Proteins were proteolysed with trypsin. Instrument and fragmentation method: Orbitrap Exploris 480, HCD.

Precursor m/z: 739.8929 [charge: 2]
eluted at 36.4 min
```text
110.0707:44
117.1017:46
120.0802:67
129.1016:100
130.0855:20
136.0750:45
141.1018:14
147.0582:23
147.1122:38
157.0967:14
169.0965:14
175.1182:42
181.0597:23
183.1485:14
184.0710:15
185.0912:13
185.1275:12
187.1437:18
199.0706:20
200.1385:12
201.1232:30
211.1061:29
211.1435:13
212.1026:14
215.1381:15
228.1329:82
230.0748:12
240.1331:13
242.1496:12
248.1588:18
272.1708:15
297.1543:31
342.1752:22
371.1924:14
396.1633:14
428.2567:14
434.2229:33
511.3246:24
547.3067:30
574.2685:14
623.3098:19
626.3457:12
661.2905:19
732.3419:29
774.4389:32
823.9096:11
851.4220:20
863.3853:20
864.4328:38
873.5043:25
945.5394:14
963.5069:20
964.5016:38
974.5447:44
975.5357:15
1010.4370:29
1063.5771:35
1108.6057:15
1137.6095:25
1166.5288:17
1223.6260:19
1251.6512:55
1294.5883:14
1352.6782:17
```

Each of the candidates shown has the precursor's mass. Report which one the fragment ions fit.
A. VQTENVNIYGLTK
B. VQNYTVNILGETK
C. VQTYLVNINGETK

B - VQNYTVNILGETK. The b and y ions that match come to 4 for A, 11 for B and 5 for C.

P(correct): 99%
Explained peaks:
- 129.10: y1-H2O
- 130.09: y1-NH3
- 136.08: immonium Y
- 147.11: y1
- 200.14: a2
- 211.11: b2-NH3
- 228.13: b2
- 248.16: y2
- 342.18: b3
- 434.22: y4
- 547.31: y5
- 774.44: y7
- 873.50: y8
- 974.54: y9
- 1137.61: y10
- 1251.65: y11